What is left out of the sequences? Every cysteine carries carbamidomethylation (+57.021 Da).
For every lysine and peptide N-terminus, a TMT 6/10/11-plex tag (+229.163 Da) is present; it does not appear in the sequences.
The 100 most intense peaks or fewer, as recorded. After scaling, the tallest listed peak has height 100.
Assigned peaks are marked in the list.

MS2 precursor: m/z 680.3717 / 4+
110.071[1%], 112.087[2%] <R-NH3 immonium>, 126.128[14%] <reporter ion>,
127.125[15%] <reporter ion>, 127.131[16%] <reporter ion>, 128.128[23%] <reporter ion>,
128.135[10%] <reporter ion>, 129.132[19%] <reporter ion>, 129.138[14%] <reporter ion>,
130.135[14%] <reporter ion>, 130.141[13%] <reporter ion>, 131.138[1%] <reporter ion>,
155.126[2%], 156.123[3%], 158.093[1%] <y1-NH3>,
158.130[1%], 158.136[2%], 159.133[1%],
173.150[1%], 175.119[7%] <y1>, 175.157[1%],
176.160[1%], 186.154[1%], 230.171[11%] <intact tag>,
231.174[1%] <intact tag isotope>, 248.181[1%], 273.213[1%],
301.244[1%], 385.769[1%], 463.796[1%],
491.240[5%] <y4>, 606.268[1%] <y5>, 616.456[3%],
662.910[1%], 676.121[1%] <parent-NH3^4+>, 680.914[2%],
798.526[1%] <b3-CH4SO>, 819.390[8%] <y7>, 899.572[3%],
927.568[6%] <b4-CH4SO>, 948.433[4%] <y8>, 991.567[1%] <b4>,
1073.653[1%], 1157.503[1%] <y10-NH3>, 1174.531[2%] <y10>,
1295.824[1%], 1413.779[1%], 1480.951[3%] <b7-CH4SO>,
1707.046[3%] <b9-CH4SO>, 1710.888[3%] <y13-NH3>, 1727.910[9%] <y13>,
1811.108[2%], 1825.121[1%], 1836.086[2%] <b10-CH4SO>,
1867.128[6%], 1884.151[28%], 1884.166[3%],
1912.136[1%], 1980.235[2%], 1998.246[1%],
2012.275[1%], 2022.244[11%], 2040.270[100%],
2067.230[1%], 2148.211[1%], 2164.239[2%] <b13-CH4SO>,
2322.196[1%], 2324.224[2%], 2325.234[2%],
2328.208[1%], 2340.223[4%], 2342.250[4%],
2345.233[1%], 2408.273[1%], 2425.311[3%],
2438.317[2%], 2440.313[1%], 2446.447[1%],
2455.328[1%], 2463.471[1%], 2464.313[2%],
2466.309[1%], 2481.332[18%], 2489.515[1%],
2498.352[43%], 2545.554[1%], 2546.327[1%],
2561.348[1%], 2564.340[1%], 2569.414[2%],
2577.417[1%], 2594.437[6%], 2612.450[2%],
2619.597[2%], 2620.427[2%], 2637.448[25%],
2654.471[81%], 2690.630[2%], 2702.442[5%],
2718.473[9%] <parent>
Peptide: M[+15.9949]KQEPVKPEEGRDMANR, probability 0.90
Mass error: +0.6 ppm
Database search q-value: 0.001
From protein: Transforming protein RhoA (RHOA, P61586)
Protein positions: 134-150
Taxon: Homo sapiens

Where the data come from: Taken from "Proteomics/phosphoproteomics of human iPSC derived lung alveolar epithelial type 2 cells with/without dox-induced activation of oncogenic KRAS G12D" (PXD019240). The sample was obtained from Homo sapiens. Sample conditions: strain: iPSC line with NKX2-1 GFP and SFTPC tdTomato reporters; material: iPSC-derived alveolar epithelial type 2 cells; genotype: doxycycline-inducible KRAS G12D in AAVS1; extract: whole proteome; tmt mix: doxycycline vs vehicle. Proteolysis: trypsin. Data were collected on Q Exactive HF-X. Multiply charged fragments may be listed at their singly charged m/z, since the data were charge-deconvoluted.